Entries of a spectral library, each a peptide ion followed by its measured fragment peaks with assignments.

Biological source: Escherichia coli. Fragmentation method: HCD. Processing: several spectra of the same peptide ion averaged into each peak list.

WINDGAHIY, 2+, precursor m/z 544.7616
84.045 7
84.081 12
86.097 100 imm(L/I)
87.056 4 imm(N)
88.040 4 imm(D)
101.071 5
102.055 6
104.053 11
110.072 61 imm(H)
120.081 17
129.102 15
130.065 17
130.086 9
132.081 16
136.076 21 imm(Y)
141.102 6
143.118 11
147.113 13
157.134 4
159.092 70 imm(W)
170.060 33
171.113 5
173.128 4
175.119 15
182.081 4 y1
183.113 4
185.128 6
185.165 8
187.087 21
200.143 19 int IN-CO
201.123 5
209.103 3 int AH
215.139 4
223.155 8 int HI-CO
227.154 14
228.134 5 int IN
251.150 16 int HI
255.149 49
266.125 11 int GAH
272.176 98 a2
283.143 8
295.165 5 y2
300.171 8 b2
375.172 3
379.209 6 int GAHI
380.160 4
381.151 8 int DGAH
389.169 6 b7-NH3 2+
428.250 18
432.224 18 y3
467.199 12
478.168 5
494.235 5
495.194 35
560.282 10 y5
580.284 12
591.252 5
609.281 6
640.272 3 b6-NH3
675.309 8 y6
721.361 6
772.326 6 y7-NH3
789.352 28 y7
902.436 9 y8
Confidence in the match: confident

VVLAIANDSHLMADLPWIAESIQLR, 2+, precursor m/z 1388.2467
199.144 13 b2
211.144 6 int LP
235.146 6
263.141 28
270.207 23
284.197 8 int VLA
312.228 21 b3
334.178 18
345.141 8
350.173 6
352.189 46
355.272 6 a4
383.265 40 b4
397.282 8 int VLAI
416.262 10 y3
454.303 7
496.350 12 b5
567.388 6 b6
616.378 23 y5
745.422 13 y6
796.459 6 b8
816.458 41 y7
882.467 8
883.490 7 b9
929.548 13 y8
990.522 6 y17 2+
992.555 12 a10
1002.537 12 b10-H2O
1003.527 9 b10-NH3
1020.549 27 b10
1086.581 12
1105.612 11
1115.627 9 y9
1133.632 39 b11
1140.575 11 y20 2+
1197.619 11
1212.674 100 y10
1232.638 9 y22 2+
1264.673 26 b12
1289.677 14
1325.759 68 y11
1335.711 16 b13
1365.213 13
1370.730 6
1379.250 12 parent-H2O 2+
1379.738 37 parent-NH3 2+
1440.785 30 y12
1450.737 43 b14
1511.822 43 y13
1563.821 34 b15
1642.865 61 y14
1755.945 36 y15
1807.920 10
1847.944 6
1893.009 17 y16
1960.044 9 b18
1980.048 21 y17
1982.007 7
2007.020 19
2095.074 10 y18
2209.118 15 y19
2210.109 22 y19 isotope
2280.150 20 y20
2394.216 6
Confidence in the match: confident